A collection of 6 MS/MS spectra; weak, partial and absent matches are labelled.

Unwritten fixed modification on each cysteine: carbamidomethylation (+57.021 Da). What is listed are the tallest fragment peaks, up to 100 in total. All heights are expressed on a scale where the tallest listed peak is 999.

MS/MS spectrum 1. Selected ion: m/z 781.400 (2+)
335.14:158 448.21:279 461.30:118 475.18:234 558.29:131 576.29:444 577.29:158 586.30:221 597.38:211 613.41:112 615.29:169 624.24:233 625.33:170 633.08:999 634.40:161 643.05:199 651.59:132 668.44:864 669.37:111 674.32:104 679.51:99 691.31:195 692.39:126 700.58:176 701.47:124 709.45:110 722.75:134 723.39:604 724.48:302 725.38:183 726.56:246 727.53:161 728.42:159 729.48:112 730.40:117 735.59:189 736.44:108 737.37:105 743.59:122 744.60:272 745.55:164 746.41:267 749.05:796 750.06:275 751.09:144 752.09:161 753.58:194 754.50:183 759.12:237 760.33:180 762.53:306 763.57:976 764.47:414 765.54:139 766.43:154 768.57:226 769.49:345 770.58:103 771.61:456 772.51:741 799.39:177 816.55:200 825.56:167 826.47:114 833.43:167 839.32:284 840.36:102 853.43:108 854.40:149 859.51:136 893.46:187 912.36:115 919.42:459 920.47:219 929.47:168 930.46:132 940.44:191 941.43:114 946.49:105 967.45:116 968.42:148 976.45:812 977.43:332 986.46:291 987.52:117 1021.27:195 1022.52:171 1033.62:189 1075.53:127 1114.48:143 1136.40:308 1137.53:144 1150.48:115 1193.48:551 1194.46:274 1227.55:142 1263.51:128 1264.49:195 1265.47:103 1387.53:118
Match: LLAAGCGPVFQLCR - confident, 99%
Elemental formula: C68H112N20O18S2 | Calculated monoisotopic mass: 1560.7905 Da | Cleavages seen: 10 of 13 | Order not shown by the fragments: P8-V9, C13-R14
Assigned peaks: 633.08 (y11^2); 668.44 (y12^2); 976.45 (y8); 772.51 (prec-H2O^2); 723.39 (y5); 1193.48 (y10); 919.42 (y7); 576.29 (y4); 977.43 (y8 M+1); 1136.40 (y9); 724.48 (y5 M+1); 986.46 (b10); 839.32 (b9); 448.21 (y3); 1194.46 (y10 M+1); 586.30 (b6); 920.47 (y7 M+1); 597.38 (y10^2); 1264.49 (y11); 577.29 (y4 M+1); 335.14 (y2); 968.42 (b10-H2O); 1137.53 (y9 M+1); 1114.48 (b11); 1227.55 (b12); 558.29 (a6 or y4-H2O); 987.52 (b10 M+1); 1265.47 (y11 M+1); 840.36 (b9 M+1)

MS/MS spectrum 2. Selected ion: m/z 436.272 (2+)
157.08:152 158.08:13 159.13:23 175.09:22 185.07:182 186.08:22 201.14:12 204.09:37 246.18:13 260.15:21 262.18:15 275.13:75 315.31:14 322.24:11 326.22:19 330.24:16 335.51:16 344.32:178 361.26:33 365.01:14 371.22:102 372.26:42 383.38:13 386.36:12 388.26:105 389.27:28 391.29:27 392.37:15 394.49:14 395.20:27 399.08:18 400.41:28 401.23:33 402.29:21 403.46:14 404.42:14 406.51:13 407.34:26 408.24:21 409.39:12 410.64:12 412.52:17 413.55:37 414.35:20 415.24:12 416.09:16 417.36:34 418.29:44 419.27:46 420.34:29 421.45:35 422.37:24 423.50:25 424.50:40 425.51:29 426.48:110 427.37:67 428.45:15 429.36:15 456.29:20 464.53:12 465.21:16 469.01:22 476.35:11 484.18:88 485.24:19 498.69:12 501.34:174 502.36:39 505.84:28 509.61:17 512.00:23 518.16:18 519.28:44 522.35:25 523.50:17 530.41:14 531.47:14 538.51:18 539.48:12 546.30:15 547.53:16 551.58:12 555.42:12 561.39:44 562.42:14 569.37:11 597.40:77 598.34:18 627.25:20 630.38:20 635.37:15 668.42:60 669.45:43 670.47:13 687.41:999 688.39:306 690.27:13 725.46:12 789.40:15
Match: ALWLLAGK - confident, 99%
Elemental formula: C43H70N10O9 | Calculated monoisotopic mass: 870.5327 Da | Cleavages seen: 5 of 7 | Order not shown by the fragments: A1-L2, G7-K8
Assigned peaks: 687.41 (y6); 688.39 (y6 M+1); 185.07 (b2); 344.32 (y6^2); 501.34 (y5); 157.08 (a2); 388.26 (y4); 371.22 (b3); 484.18 (b4); 597.40 (b5); 275.13 (y3); 668.42 (b6); 502.36 (y5 M+1); 204.09 (y2); 389.27 (y4 M+1); 159.13 (immonium W); 485.24 (b4 M+1); 598.34 (b5 M+1)

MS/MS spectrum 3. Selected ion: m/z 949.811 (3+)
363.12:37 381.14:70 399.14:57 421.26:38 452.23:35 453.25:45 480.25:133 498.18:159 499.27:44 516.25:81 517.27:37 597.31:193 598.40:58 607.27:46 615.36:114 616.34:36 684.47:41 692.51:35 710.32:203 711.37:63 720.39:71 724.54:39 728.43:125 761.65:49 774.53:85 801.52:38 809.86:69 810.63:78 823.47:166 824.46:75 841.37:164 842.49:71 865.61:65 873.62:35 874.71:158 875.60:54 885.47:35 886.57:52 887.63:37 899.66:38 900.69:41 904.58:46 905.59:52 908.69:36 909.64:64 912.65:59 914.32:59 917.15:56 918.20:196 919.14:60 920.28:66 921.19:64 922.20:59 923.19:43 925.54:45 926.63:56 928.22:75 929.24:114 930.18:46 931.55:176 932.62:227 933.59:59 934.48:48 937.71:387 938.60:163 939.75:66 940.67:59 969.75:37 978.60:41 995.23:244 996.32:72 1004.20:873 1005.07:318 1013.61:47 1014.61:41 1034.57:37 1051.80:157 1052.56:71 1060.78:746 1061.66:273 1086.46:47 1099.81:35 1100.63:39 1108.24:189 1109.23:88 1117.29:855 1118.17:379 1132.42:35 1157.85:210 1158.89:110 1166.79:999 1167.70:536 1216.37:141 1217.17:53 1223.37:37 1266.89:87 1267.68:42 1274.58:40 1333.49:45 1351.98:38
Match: EGETVVLLDGSEATLNADTLVIADHHK - confident, 99%
Elemental formula: C122H199N33O45 | Calculated monoisotopic mass: 2846.4298 Da | Cleavages seen: 13 of 26 | Order not shown by the fragments: E1-E3, D9-G10, E12-A13, T14-T19, L20-V21, A23-D24, H25-K27
Assigned peaks: 1166.79 (y22^2); 1004.20 (y19^2); 1117.29 (y21^2); 1060.78 (y20^2); 937.71 (y18-H2O^2); 995.23 (y19-H2O^2); 932.62 (y8); 1157.85 (y22-H2O^2); 710.32 (b7-H2O); 918.20 (y17^2); 597.31 (b6-H2O); 1108.24 (y21-H2O^2); 823.47 (b8-H2O); 841.37 (b8); 498.18 (b5-H2O); 874.71 (y16^2); 1216.37 (y23^2); 728.43 (b7); 615.36 (b6); 1266.89 (y24^2); 774.53 (y14^2); 516.25 (b5); 824.46 (b8-H2O M+1); 842.49 (b8 M+1); 720.39 (y6); 711.37 (b7-H2O M+1); 933.59 (y8 M+1); 598.40 (b6-H2O M+1); 399.14 (b4-H2O); 1013.61 (b10); 607.27 (y5); 499.27 (b5-H2O M+1); 1100.63 (b11); 421.26 (y3); 517.27 (b5 M+1); 616.34 (b6 M+1)

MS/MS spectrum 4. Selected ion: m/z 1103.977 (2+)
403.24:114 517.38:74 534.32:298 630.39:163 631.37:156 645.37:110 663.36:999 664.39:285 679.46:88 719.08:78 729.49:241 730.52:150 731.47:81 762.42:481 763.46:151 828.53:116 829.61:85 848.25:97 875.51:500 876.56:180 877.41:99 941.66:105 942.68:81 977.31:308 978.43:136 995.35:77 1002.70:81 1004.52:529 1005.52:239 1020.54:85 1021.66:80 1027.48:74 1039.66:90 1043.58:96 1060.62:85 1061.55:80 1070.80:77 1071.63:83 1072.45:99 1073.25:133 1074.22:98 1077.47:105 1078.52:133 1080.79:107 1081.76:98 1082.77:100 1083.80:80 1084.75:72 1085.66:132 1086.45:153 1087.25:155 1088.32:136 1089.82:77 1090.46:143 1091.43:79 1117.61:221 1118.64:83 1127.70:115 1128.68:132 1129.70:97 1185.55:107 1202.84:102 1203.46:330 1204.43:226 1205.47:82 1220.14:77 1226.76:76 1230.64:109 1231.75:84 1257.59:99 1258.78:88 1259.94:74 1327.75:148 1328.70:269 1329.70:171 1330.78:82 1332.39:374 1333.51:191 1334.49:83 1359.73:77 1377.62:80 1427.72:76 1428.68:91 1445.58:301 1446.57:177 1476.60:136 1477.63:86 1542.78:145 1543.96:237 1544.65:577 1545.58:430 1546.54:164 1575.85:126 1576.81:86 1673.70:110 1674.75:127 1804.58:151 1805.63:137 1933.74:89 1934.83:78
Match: HPEQPGNCGDAGGAPDGTSARR - possible, 60% / none of these - possible, 40%
Assigned peaks: 1544.65 (y16-NH3); 762.42 (y7); 1545.58 (y16-NH3 M+1); 1203.46 (b12-NH3); 977.31 (b9); 1445.58 (b15); 1204.43 (b12-NH3 M+1); 1446.57 (b15 M+1); 630.39 (y6-NH3 or b13-H2O^2); 763.46 (y7 M+1); 978.43 (b9 M+1); 1230.64 (y13); 1231.75 (y13 M+1); 1427.72 (b15-H2O); 1027.48 (y11-NH3)

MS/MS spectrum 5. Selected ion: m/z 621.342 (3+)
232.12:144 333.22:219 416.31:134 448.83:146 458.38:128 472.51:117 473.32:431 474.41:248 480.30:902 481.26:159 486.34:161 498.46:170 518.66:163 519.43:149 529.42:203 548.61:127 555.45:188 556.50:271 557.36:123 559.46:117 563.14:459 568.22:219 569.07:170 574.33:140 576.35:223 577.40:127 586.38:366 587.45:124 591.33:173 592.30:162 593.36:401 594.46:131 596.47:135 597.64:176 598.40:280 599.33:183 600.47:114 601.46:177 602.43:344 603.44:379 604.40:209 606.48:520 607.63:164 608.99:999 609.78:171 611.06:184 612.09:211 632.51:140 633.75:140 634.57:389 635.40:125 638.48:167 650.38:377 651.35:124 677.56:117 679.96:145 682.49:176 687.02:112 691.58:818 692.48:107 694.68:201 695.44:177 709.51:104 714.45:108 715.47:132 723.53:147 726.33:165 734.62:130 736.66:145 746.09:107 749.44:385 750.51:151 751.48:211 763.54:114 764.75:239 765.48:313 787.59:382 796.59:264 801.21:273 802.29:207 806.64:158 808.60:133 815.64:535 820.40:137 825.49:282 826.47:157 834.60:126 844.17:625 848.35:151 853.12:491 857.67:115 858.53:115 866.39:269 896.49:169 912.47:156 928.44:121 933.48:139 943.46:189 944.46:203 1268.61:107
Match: GVLTNLGAVAVDTGIFTGR at M+1 - probable, 90%
Elemental formula: C82H137N23O26 | Calculated monoisotopic mass: 1860.0105 Da | Cleavages seen: 14 of 18 | Order not shown by the fragments: G1-V2, N5-L6, G7-V9
Assigned peaks: 480.30 (y4); 691.58 (b15^2); 844.17 (b18^2); 815.64 (b17^2); 606.48 (b13^2); 853.12 (y17^2); 593.36 (y5); 650.38 (y6); 825.49 (b9); 598.40 (b6); 866.39 (y8); 796.59 (y16^2); 576.35 (y5-NH3); 333.22 (y3); 751.48 (y7); 498.46 (b11^2); 896.49 (b10); 481.26 (y4 M+1); 826.47 (b9 M+1); 448.83 (b10^2); 232.12 (y2); 632.51 (y13^2); 594.46 (y5 M+1); 651.35 (y6 M+1); 1268.61 (b14); 746.09 (y15^2)

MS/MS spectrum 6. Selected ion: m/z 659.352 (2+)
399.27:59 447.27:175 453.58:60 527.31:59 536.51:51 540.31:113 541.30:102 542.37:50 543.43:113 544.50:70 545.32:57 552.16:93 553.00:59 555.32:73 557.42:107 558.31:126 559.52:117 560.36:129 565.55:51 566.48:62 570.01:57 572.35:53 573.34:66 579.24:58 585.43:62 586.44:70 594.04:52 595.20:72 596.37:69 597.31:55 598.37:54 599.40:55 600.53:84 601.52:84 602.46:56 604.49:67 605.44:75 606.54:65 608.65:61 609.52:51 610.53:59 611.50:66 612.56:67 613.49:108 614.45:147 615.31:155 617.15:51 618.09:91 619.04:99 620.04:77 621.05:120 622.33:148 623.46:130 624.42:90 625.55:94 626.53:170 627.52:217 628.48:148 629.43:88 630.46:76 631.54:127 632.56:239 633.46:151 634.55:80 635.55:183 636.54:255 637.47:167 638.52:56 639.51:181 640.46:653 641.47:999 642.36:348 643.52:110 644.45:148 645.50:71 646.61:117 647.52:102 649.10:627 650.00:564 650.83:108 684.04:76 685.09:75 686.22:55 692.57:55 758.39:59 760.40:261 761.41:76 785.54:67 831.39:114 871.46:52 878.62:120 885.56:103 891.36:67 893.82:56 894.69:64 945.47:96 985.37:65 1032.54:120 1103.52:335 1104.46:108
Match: TIASNAVTINGEK - confident, 99%
Elemental formula: C55H96N16O21 | Calculated monoisotopic mass: 1316.6936 Da | Cleavages seen: 7 of 12 | Order not shown by the fragments: T1-I2, V7-T8, N10-K13
Assigned peaks: 1103.52 (y11); 760.40 (y7); 447.27 (y4); 560.36 (y5); 558.31 (b6); 1032.54 (y10); 831.39 (y8); 540.31 (b6-H2O); 1104.46 (y11 M+1); 945.47 (y9); 761.41 (y7 M+1); 758.39 (b8); 871.46 (b9)

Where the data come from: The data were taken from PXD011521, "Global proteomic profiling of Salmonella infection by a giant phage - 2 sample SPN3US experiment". Digestion protease: trypsin. For these measurements the instrument was LTQ Orbitrap Velos. Fragment masses are of low resolution, good to about 0.5 m/z.